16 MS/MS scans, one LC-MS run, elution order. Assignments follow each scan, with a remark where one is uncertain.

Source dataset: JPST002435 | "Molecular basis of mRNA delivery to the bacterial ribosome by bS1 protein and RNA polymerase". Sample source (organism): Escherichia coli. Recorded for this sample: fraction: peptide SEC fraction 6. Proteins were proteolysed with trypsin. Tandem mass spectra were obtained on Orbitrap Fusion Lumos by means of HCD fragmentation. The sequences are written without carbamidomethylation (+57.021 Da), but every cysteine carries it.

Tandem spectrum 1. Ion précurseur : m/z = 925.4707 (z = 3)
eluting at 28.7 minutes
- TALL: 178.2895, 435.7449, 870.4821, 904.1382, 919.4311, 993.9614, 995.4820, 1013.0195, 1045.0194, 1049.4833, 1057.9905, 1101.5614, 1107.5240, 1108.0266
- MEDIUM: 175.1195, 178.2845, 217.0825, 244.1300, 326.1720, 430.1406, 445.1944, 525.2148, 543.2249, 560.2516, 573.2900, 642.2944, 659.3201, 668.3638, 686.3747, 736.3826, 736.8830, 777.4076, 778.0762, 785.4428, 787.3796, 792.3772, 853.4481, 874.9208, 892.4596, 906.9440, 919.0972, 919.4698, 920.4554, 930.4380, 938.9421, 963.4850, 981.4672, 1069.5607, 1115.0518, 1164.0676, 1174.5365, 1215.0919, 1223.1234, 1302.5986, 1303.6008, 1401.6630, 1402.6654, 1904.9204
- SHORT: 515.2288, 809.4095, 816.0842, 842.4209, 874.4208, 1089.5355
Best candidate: TDLDKLVIEM[+15.9949]ETNGTIDPEEAIRR, strong, 90%
Assignments:
y1: 175.1195
b2: 217.0825
int. IDP: 326.1720
y7++: 435.7449
b4: 445.1944
b5: 573.2900
b6-H2O: 668.3638
b6: 686.3747
y13++: 736.3826
y13++ iso1: 736.8830
b7: 785.4428
y15-CH4SO++: 842.4209
y7-NH3: 853.4481
y7: 870.4821
y15++: 874.4208
y15++ iso1: 874.9208
prec-CH4SO+++: 904.1382
y16-CH4SO++: 906.9440
prec-H2O+++: 919.4698
y16++: 938.9421
y17-CH4SO++: 963.4850
y17++: 995.4820
y18-CH4SO++: 1013.0195
y18++: 1045.0194
y19-CH4SO++: 1069.5607
y19++: 1101.5614
y21++: 1223.1234
b17: 1904.9204

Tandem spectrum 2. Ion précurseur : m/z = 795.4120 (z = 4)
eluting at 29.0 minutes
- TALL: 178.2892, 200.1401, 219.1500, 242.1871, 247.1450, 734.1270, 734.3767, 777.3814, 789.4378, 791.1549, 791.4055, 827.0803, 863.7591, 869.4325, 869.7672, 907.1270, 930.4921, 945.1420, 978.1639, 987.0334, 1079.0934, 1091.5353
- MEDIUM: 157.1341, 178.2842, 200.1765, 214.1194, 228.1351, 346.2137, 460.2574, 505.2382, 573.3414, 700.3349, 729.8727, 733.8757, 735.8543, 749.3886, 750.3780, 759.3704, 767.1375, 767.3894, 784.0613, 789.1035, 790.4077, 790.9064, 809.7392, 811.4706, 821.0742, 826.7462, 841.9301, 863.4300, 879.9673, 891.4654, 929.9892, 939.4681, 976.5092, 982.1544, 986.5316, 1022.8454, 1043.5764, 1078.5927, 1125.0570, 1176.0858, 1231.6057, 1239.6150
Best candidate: FVVNLQQTGCHLVVLAGNHDSVATLNESR, very strong, 99%
Assignments:
int. NL-CO: 200.1401
int. VN: 214.1194
a2: 219.1500
int. NL: 228.1351
b2: 247.1450
b3: 346.2137
b4: 460.2574
y4: 505.2382
b5: 573.3414
y13++: 700.3349
y27++++: 733.8757
y27++++ iso1: 734.1270
y27++++ iso2: 734.3767
y14++: 735.8543
y21+++: 750.3780
y22+++: 784.0613
y7: 790.4077
prec-H2O++++: 790.9064
prec-NH3++++: 791.1549
prec-NH3++++ iso1: 791.4055
y23+++: 826.7462
y23+++ iso1: 827.0803
y16++: 841.9301
y24+++: 869.4325
y24+++ iso1: 869.7672
y17++: 891.4654
y25+++: 907.1270
y26+++: 945.1420
y9: 976.5092
y27+++: 978.1639
y10: 1091.5353
y21++: 1125.0570
y23++: 1239.6150

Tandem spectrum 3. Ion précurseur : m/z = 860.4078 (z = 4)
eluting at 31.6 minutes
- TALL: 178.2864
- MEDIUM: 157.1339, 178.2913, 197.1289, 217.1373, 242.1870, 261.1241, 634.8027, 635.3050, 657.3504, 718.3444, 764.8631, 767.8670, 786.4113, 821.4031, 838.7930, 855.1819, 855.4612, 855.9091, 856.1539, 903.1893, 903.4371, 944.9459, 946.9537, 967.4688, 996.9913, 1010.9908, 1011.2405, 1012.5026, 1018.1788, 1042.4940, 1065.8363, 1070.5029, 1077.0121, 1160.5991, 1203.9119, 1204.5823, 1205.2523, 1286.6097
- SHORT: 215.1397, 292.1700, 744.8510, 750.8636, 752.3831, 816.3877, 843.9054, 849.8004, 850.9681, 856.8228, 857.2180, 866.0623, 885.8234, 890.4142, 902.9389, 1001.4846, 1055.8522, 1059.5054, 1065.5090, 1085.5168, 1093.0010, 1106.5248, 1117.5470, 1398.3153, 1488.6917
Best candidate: M[+15.9949]LAMVLHGMQGTPYIYQGEEIGMTNPHFTR, very weak, 30%; alternatively MLAMVLHGM[+15.9949]QGTPYIYQGEEIGMTNPHFTR, very weak, 15%; alternatively MLAM[+15.9949]VLHGMQGTPYIYQGEEIGMTNPHFTR, very weak, 15%; alternatively another sequence or form, weak, 40%
The peaks do not settle the modification site.
Assignments for the leading candidate:
b2-CH4SO: 197.1289
b2: 261.1241
b12-H2O++: 634.8027
b12-H2O++ iso1: 635.3050
y5: 657.3504
y18+++: 718.3444
y13++: 744.8510
b14-H2O++: 764.8631
b15-H2O++: 821.4031
prec-H2O++++: 855.9091
prec-NH3++++: 856.1539
y15++: 890.4142
b16-H2O++: 902.9389
y16++: 946.9537
y9-H2O: 1042.4940
y18++: 1077.0121
b12: 1286.6097
y13: 1488.6917

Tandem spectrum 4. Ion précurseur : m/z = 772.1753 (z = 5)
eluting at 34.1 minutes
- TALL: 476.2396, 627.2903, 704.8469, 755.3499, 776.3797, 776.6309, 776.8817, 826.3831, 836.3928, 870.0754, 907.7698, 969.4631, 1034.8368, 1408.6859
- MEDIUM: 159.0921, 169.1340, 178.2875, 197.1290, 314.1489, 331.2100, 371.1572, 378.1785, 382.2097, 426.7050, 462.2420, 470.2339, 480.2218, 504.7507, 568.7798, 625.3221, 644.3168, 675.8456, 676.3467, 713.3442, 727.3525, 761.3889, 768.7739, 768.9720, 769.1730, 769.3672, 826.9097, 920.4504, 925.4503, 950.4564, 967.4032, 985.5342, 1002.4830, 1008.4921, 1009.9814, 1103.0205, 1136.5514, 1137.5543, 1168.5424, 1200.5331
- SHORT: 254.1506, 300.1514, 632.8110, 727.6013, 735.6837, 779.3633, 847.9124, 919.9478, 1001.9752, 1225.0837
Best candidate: HLNDFQPVGQLTGCTHAAAWMLPSGELVGGHEDVGR, strong, 90%
Assignments:
immonium W: 159.0921
int. PV-CO: 169.1340
int. PV: 197.1290
int. PVG: 254.1506
b5++: 314.1489
y3: 331.2100
int. PSGE: 371.1572
b6++: 378.1785
int. QPVG: 382.2097
b7++: 426.7050
y14+++: 470.2339
b8++: 476.2396
b4: 480.2218
b9++: 504.7507
b10++: 568.7798
b11++: 625.3221
b5: 627.2903
b12++: 675.8456
b12++ iso1: 676.3467
y14++: 704.8469
a6: 727.3525
b20+++: 735.6837
b6: 755.3499
y15++: 761.3889
prec-NH3^5: 768.7739
prec-NH3^5 iso1: 768.9720
prec-NH3^5 iso2: 769.1730
y7: 769.3672
b21+++: 779.3633
y8: 826.3831
y16++: 826.9097
y24+++: 836.3928
y25+++: 870.0754
y26+++: 907.7698
y17++: 919.9478
y17++ iso1: 920.4504
y9: 925.4503
y27+++: 950.4564
y28+++: 969.4631
y29+++: 1002.4830
b9: 1008.4921
b19++: 1009.9814
y30+++: 1034.8368
b20++: 1103.0205
b10: 1136.5514
b10 iso1: 1137.5543
b21++: 1168.5424
b22++: 1225.0837
y14: 1408.6859

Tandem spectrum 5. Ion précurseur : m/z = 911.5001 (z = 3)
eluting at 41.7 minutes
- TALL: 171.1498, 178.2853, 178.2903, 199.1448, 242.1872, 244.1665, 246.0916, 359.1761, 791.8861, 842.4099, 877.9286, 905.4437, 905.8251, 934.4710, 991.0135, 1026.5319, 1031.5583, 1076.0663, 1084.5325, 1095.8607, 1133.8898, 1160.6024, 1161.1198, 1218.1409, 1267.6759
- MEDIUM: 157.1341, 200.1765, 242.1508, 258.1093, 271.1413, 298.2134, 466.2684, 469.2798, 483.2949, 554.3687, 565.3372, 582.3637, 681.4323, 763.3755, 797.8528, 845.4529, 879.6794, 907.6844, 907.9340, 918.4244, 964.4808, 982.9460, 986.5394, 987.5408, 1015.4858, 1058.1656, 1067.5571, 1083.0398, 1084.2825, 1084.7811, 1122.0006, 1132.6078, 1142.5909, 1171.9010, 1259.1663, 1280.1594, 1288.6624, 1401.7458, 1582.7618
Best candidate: VVVNGIVALLATGGSTNHTMHLVAMAR, strong, 90%
Assignments:
a2: 171.1498
b2: 199.1448
int. VNG: 271.1413
b3: 298.2134
b5: 469.2798
a6: 554.3687
b6-NH3: 565.3372
b6: 582.3637
b7: 681.4323
y14++: 763.3755
y15++: 791.8861
y16++: 842.4099
y25+++: 845.4529
y17++: 877.9286
prec-NH3+++: 905.8251
y18++: 934.4710
y19++: 991.0135
y20++: 1026.5319
y21-NH3++: 1067.5571
y21++: 1076.0663
y22++: 1132.6078
y23++: 1161.1198
y24++: 1218.1409
y25-NH3++: 1259.1663
y25++: 1267.6759
y15: 1582.7618

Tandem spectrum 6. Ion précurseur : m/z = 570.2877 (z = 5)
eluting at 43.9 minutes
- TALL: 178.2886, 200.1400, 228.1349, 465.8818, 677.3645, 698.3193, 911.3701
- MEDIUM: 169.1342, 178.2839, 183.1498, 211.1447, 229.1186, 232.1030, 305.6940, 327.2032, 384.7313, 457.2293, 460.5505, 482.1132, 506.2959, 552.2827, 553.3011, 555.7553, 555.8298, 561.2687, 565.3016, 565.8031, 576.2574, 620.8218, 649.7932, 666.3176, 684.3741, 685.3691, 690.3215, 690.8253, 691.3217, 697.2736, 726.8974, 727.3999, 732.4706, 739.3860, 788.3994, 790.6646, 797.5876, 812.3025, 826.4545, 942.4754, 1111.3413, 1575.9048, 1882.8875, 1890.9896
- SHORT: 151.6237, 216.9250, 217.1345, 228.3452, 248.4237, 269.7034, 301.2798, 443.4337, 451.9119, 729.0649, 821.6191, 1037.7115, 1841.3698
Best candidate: IPGIHHILEVEDVPFTDM[+15.9949]HDIFEK, strong, 90%
Assignments:
a2: 183.1498
b2: 211.1447
b7++: 384.7313
b12+++: 451.9119
y11+++: 465.8818
y9++: 576.2574
y10++: 649.7932
y11-CH4SO++: 666.3176
b12++: 677.3645
y11++: 698.3193
b13++: 726.8974
b13++ iso1: 727.3999
y6: 788.3994

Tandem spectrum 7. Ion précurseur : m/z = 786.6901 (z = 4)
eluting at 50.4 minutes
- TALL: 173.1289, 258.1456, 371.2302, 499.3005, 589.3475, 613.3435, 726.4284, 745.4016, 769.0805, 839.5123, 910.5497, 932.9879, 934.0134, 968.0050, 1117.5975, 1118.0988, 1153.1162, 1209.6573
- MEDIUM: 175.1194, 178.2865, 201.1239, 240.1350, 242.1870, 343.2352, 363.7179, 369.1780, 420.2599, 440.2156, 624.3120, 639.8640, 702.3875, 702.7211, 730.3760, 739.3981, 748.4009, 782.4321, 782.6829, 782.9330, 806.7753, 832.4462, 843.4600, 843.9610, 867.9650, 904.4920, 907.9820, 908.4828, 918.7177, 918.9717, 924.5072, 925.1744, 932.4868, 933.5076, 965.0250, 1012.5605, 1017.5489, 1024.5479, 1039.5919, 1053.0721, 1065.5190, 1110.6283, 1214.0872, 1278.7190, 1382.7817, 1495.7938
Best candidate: SLGIPVIVTDHHLPGDTLPAAEAIINPNLR, strong, 90%
Assignments:
a2: 173.1289
y1: 175.1194
b2: 201.1239
b3-H2O: 240.1350
b3: 258.1456
a4: 343.2352
y6++: 363.7179
int. PAAE: 369.1780
b4: 371.2302
y7++: 420.2599
int. PAAEA: 440.2156
y4: 499.3005
y5: 613.3435
y12++: 639.8640
b21+++: 702.3875
b21+++ iso1: 702.7211
y6: 726.4284
b22+++: 745.4016
b23+++: 769.0805
prec-NH3++++: 782.4321
prec-NH3++++ iso1: 782.6829
prec-NH3++++ iso2: 782.9330
b24+++: 806.7753
y7: 839.5123
b17-H2O++: 867.9650
y8: 910.5497
b18-H2O++: 924.5072
y26+++: 925.1744
b18++: 933.5076
b18++ iso1: 934.0134
b20++: 1017.5489
y9: 1039.5919
b21++: 1053.0721
y10: 1110.6283
b22++: 1117.5975
b22++ iso1: 1118.0988
b23++: 1153.1162
b24++: 1209.6573
y12: 1278.7190
b13: 1382.7817

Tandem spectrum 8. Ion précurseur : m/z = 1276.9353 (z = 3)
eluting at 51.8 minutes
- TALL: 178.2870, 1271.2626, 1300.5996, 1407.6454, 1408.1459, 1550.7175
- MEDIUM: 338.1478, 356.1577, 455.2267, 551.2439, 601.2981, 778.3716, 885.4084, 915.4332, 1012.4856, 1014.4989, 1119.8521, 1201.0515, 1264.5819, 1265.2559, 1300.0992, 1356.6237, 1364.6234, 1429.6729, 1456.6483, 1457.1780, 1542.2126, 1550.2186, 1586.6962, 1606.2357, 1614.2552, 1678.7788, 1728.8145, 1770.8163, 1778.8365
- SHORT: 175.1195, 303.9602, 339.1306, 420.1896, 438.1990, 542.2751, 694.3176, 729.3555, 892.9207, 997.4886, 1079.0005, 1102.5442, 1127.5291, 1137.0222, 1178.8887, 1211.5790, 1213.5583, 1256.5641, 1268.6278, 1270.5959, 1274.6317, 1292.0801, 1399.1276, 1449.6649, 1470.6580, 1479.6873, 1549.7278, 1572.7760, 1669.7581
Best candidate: NGTTVQQW[+15.9949]VSQAGAQDCVLALENESNPHNLGGMMR, weak, 40%; alternatively NGTTVQQWVSQAGAQDCVLALENESNPHNLGGM[+15.9949]MR, very weak, 20%; alternatively NGTTVQQWVSQAGAQDCVLALENESNPHNLGGMM[+15.9949]R, very weak, 20%; alternatively NGTTVQQWVSQAGAQDCVLALENESNPH[+15.9949]NLGGMMR, very weak, 5%; alternatively another sequence or form, very weak, 15%
The peaks do not settle the modification site.
Assignments for the leading candidate:
y1: 175.1195
b4-H2O: 356.1577
b5-H2O: 455.2267
y5: 551.2439
b6: 601.2981
b7: 729.3555
y7: 778.3716
y16++: 885.4084
y8: 915.4332
y9: 1012.4856
y11: 1213.5583
prec-NH3+++: 1271.2626
y25++: 1356.6237
y27++: 1449.6649
y13: 1456.6483
y28-NH3++: 1542.2126
y28++: 1550.7175
y29-NH3++: 1606.2357
b16-H2O: 1669.7581
y30++: 1678.7788
y32++: 1778.8365

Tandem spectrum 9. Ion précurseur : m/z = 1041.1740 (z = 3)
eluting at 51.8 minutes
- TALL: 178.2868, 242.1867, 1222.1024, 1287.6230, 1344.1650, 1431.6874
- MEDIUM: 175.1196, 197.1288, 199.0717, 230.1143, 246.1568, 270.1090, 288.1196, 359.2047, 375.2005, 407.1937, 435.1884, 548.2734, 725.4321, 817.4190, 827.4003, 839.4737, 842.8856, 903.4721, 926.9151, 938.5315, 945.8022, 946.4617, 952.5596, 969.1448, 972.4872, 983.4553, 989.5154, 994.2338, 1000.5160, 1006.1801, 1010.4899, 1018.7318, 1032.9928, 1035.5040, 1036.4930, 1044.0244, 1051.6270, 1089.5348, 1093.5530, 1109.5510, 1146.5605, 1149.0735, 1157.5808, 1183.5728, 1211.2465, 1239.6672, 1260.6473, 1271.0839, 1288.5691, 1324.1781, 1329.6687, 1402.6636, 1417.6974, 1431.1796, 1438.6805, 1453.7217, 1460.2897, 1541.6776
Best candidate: DTAFLMEQLELREELDEIEQAKDEAR, strong, 90%
Assignments:
y1: 175.1196
b2-H2O: 199.0717
y2: 246.1568
b3-H2O: 270.1090
b3: 288.1196
y3: 375.2005
a4: 407.1937
b4: 435.1884
b5: 548.2734
y7: 817.4190
y8: 946.4617
y24+++: 969.1448
y16++: 972.4872
prec-NH3+++: 1035.5040
y18++: 1093.5530
y19-NH3++: 1149.0735
y19++: 1157.5808
y20++: 1222.1024
y21++: 1287.6230
y22++: 1344.1650
y23++: 1417.6974
b24++: 1438.6805

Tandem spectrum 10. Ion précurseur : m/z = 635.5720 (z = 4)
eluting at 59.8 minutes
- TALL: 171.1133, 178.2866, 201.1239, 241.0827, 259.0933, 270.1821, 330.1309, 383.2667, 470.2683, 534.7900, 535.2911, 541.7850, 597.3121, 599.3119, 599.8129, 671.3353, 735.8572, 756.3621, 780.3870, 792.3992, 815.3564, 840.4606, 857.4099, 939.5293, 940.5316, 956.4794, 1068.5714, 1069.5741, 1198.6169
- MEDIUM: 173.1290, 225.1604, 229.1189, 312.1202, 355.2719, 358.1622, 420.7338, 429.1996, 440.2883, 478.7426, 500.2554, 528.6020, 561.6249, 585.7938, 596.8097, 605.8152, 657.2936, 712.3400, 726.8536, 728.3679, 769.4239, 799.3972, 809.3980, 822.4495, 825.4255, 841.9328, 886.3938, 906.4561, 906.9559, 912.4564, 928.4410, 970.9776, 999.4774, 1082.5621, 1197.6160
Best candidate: ISPMAVEEVIEMQGLSLDPTSHR, very strong, 99%
Assignments:
int. AV: 171.1133
a2: 173.1290
b2: 201.1239
int. VE: 229.1189
int. EE-H2O: 241.0827
int. EE: 259.0933
a3: 270.1821
int. VEE: 358.1622
int. AVEE: 429.1996
b5: 500.2554
y14+++: 528.6020
y10++: 541.7850
y15+++: 561.6249
y11-H2O++: 596.8097
y5: 597.3121
y11++: 605.8152
int. PMAVEE: 657.2936
y12++: 671.3353
y6: 712.3400
y13-H2O++: 726.8536
b7: 728.3679
y13++: 735.8572
y21+++: 780.3870
y14++: 792.3992
y22+++: 809.3980
y7: 825.4255
y15++: 841.9328
b8: 857.4099
y16++: 906.4561
y16++ iso1: 906.9559
y8: 912.4564
b9: 956.4794
y17++: 970.9776
b10: 1069.5741
y10: 1082.5621
b11: 1198.6169

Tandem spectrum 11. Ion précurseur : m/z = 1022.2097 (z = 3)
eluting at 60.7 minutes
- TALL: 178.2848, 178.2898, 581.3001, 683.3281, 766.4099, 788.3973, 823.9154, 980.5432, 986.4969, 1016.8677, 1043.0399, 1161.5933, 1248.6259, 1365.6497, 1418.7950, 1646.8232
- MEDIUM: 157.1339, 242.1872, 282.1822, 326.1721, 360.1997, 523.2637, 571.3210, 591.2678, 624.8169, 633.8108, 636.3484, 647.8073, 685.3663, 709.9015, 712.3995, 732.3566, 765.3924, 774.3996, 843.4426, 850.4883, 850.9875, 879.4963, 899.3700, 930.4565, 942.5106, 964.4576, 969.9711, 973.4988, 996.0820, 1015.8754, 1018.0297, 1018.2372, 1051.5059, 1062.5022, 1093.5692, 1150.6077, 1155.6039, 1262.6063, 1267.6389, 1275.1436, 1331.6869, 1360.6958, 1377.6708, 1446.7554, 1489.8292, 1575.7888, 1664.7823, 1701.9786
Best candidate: ILYDDAEHHSIAPLAPDLLTITFNGLSK, strong, 90%
Assignments:
int. IAP: 282.1822
int. PDL: 326.1721
b10++: 591.2678
b11++: 647.8073
b12++: 683.3281
y13++: 709.9015
y7: 766.4099
b14++: 788.3973
b15++: 823.9154
y16++: 850.4883
y16++ iso1: 850.9875
y8: 879.4963
y9: 980.5432
b18++: 986.4969
b19++: 1043.0399
b20++: 1093.5692
b12: 1365.6497
y13: 1418.7950
y14: 1489.8292
b14: 1575.7888
b15: 1646.8232

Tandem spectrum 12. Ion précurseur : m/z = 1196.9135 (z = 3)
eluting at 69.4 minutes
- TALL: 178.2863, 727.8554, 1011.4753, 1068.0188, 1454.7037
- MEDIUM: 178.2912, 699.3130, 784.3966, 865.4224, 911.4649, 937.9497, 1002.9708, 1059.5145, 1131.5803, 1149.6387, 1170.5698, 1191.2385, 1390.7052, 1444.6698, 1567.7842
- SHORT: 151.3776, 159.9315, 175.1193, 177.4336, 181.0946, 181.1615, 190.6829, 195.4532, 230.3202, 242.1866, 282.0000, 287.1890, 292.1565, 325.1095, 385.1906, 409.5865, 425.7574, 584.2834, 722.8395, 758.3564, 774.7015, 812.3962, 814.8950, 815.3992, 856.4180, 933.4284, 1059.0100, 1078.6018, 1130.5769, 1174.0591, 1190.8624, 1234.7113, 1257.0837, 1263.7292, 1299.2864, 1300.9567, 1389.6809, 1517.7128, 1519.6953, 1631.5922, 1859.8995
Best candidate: GVQTNM[+15.9949]VYHGNQVALTYEIPM[+15.9949]AEVVLDFFDR, strong, 90%
Assignments:
y1: 175.1193
y4: 584.2834
y5: 699.3130
b13++: 722.8395
y12++: 727.8554
b14++: 758.3564
y13++: 784.3966
y6: 812.3962
b15++: 814.8950
b15++ iso1: 815.3992
b16-H2O++: 856.4180
b16++: 865.4224
y7: 911.4649
b17-H2O++: 937.9497
b18-NH3++: 1002.9708
b18++: 1011.4753
b19-H2O++: 1059.0100
b19-NH3++: 1059.5145
b19++: 1068.0188
prec-NH3+++: 1191.2385
y12-CH4SO: 1390.7052
b13: 1444.6698
y12: 1454.7037
y13: 1567.7842
y15: 1859.8995

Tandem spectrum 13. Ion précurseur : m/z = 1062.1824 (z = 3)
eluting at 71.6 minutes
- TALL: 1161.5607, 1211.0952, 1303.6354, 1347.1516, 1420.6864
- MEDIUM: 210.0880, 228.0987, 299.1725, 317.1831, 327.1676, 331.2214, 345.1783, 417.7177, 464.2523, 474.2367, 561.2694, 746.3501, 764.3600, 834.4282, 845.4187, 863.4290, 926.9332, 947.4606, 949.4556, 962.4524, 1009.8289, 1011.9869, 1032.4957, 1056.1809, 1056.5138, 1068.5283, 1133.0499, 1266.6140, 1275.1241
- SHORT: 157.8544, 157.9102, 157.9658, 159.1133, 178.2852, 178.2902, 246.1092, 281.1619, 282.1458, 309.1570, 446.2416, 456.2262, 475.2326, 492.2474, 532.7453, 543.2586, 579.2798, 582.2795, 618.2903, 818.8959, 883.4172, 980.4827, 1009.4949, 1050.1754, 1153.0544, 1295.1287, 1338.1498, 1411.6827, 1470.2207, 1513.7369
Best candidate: GTSVFSGQVGELVASELCTVVDDGTMVDRR, very strong, 99%
Assignments:
b3-H2O: 228.0987
b3: 246.1092
a4: 317.1831
b4-H2O: 327.1676
y2: 331.2214
b4: 345.1783
y7++: 417.7177
a5: 464.2523
b5-H2O: 474.2367
y8++: 475.2326
b5: 492.2474
y9++: 532.7453
b6-H2O: 561.2694
b6: 579.2798
y10++: 582.2795
b7-H2O: 618.2903
b8-H2O: 746.3501
b8: 764.3600
y14++: 818.8959
y7: 834.4282
b9-H2O: 845.4187
b9: 863.4290
y15++: 883.4172
y16++: 926.9332
y8: 949.4556
y17++: 962.4524
y27+++: 980.4827
y28+++: 1009.4949
y28+++ iso1: 1009.8289
y18++: 1011.9869
prec-H2O+++: 1056.1809
prec-NH3+++: 1056.5138
y19++: 1068.5283
y20++: 1133.0499
y21-NH3++: 1153.0544
y21++: 1161.5607
y22++: 1211.0952
y23-NH3++: 1266.6140
y23++: 1275.1241
y24-NH3++: 1295.1287
y24++: 1303.6354
y25-H2O++: 1338.1498
y25++: 1347.1516
y26-H2O++: 1411.6827
y26++: 1420.6864
y27++: 1470.2207
y28++: 1513.7369

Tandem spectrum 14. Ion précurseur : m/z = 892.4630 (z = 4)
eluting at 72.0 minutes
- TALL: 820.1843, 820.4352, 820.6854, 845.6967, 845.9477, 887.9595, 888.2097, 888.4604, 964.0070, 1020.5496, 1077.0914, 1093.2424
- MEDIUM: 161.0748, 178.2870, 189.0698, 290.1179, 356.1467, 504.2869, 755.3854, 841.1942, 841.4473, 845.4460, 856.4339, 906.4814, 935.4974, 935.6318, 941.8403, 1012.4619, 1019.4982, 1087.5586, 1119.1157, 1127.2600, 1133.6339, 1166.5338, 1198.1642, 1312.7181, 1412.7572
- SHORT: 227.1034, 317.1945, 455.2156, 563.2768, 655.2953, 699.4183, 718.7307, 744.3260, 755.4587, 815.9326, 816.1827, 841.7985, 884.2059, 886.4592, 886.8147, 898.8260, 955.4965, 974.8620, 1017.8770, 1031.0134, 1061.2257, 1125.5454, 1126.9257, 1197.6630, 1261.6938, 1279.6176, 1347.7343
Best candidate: GMTPEEVEATGAQIILGNTFHLWLRPGQEIMK, strong, 90%
Assignments:
a2: 161.0748
b2: 189.0698
b3: 290.1179
int. PEE: 356.1467
int. PEEV: 455.2156
int. PEEVEA: 655.2953
b7: 744.3260
y29++++: 820.1843
y29++++ iso1: 820.4352
y29++++ iso2: 820.6854
y30++++: 845.4460
y30++++ iso1: 845.6967
y30++++ iso2: 845.9477
prec-H2O++++: 887.9595
prec-NH3++++: 888.2097
prec-NH3++++ iso1: 888.4604
y24+++: 898.8260
y15++: 935.4974
y25+++: 941.8403
y16-NH3++: 955.4965
y16++: 964.0070
y26+++: 974.8620
y27+++: 1017.8770
y17++: 1020.5496
y18++: 1077.0914
y29+++: 1093.2424
y30+++: 1126.9257
y30+++ iso1: 1127.2600
y19++: 1133.6339
y20++: 1197.6630
y20++ iso1: 1198.1642
y22++: 1261.6938
y24++: 1347.7343

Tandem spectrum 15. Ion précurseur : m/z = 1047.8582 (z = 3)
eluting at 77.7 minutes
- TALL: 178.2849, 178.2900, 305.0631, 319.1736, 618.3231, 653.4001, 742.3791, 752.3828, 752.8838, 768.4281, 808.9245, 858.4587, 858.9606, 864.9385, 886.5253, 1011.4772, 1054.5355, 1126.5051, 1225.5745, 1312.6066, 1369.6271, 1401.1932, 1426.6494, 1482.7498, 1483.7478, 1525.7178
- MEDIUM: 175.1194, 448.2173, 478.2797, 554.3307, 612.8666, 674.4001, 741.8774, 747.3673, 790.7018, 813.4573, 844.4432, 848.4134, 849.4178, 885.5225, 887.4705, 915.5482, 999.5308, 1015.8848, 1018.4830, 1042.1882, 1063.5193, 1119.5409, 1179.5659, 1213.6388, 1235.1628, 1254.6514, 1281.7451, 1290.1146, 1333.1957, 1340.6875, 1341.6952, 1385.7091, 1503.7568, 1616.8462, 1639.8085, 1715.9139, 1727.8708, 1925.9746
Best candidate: QGVGLVVDPM[+15.9949]SLQYLVGGSVDYTEGLEGSR, very strong, 99%
Assignments:
y1: 175.1194
y3: 319.1736
y4: 448.2173
b6: 554.3307
y6: 618.3231
b7: 653.4001
y7: 747.3673
b8: 768.4281
y8: 848.4134
y8 iso1: 849.4178
y9: 1011.4772
prec-NH3+++: 1042.1882
y10: 1126.5051
y11: 1225.5745
y12: 1312.6066
b13: 1340.6875
b13 iso1: 1341.6952
y13: 1369.6271
y14: 1426.6494
b14: 1503.7568
y15: 1525.7178
b15: 1616.8462
b16: 1715.9139

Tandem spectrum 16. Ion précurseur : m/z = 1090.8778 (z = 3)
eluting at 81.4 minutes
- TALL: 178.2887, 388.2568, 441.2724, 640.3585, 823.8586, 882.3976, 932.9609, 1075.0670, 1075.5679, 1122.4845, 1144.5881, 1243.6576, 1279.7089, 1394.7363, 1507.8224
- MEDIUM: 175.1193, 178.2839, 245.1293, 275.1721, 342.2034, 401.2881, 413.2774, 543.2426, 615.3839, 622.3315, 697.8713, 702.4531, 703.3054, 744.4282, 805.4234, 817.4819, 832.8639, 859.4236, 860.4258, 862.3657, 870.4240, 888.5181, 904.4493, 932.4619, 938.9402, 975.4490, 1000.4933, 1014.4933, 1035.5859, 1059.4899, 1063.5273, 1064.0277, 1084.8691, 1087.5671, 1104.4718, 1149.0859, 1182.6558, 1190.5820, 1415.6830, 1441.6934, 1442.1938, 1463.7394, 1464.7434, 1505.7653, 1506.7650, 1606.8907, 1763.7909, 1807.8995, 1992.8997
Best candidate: GINESDM[+15.9949]VLM[+15.9949]PDASTAVIDPFFADSTLIIR, strong, 90%
Assignments:
y1: 175.1193
y3: 401.2881
int. PDASTA: 543.2426
y11++: 640.3585
y12++: 697.8713
y6: 702.4531
y7: 817.4819
b8: 862.3657
y8: 888.5181
b9: 975.4490
y9: 1035.5859
y20++: 1075.0670
y20++ iso1: 1075.5679
prec-H2O+++: 1084.8691
b10-H2O: 1104.4718
b10: 1122.4845
y10: 1182.6558
y11: 1279.7089
y12: 1394.7363
y13: 1507.8224
y14: 1606.8907
b17: 1763.7909